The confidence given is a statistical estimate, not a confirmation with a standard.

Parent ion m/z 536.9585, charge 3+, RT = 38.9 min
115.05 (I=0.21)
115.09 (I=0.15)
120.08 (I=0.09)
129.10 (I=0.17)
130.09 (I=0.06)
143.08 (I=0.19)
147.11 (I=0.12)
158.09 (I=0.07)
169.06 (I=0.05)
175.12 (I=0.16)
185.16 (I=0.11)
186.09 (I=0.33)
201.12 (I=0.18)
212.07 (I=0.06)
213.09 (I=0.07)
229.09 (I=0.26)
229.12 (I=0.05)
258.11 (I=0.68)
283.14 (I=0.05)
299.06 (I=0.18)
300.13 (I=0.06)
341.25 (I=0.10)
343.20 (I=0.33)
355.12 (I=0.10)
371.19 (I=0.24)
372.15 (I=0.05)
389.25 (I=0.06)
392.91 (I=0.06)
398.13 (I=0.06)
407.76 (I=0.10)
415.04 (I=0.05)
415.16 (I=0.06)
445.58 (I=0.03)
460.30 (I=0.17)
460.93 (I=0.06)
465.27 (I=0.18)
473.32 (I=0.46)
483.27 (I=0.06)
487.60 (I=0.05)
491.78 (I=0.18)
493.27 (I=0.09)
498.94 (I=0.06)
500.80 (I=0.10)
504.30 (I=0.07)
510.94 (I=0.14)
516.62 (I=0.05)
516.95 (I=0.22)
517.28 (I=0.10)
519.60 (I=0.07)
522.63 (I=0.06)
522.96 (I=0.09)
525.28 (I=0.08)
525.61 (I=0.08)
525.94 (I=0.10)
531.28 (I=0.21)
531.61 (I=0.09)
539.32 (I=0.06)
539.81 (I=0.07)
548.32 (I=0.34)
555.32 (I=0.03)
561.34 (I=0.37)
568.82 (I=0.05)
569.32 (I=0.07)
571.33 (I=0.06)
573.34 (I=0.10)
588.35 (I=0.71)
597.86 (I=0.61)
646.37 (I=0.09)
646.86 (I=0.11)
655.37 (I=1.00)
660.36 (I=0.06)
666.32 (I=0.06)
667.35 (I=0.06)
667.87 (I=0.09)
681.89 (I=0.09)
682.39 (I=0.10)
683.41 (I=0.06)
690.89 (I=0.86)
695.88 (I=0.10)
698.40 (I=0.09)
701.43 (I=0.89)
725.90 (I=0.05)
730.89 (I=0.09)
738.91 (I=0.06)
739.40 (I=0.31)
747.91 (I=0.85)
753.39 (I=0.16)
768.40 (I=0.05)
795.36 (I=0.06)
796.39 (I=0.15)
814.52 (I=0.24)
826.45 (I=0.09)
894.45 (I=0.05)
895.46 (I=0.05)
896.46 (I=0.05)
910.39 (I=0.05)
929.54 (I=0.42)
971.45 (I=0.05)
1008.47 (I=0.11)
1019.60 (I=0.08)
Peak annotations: 175.12 -> y1, 389.25 -> y3, 561.34 -> y5, 698.40 -> y6, 826.45 -> y7, 491.78 -> y8^2+, 548.32 -> y9^2+, 597.86 -> y10^2+, 655.37 -> y11^2+, 690.89 -> y12^2+, 460.93 -> y12^3+, 747.91 -> y13^2+, 498.94 -> y13^3+, 115.05 -> b1, 229.09 -> b2, 300.13 -> b3, 415.16 -> b4, 158.09 -> y1-NH3, 483.27 -> y8-NH3^2+, 539.32 -> y9-H2O^2+, 539.81 -> y9-NH3^2+, 646.37 -> y11-H2O^2+, 646.86 -> y11-NH3^2+, 681.89 -> y12-H2O^2+, 738.91 -> y13-H2O^2+, 739.40 -> y13-NH3^2+, 212.07 -> b2-NH3, 398.13 -> b4-NH3, 894.45 -> b8-NH3, 531.28 -> p-NH3^3+, 186.09 -> internal NA, 682.39 -> y12-H2O^2+ iso1
Proposed sequence: (carb)-ANADVIRQHTATIR [0.99]
PTMs: carbamylation on the N-terminus | Calculated monoisotopic mass: 1607.8492 Da | Error: +2.8 ppm | Matched intensity: 43% | Bond coverage: 11 of 13 | From protein: Zinc finger protein 462 (ZNF462, Q96JM2) | Protein positions: 1221-1234 | Measured neutral mass: 1607.854 Da | Order not fixed by the main ion series: T10-A11, T12-I13

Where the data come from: In terms of species, the sample is from Homo sapiens. Experimental condition: strain: U2OS; treatment: hydroxyurea; time: 24 h; extract: His10-SUMO-2 conjugate purification (denaturing). Enzyme used for proteolysis: trypsin. Fragmentation was carried out by HCD.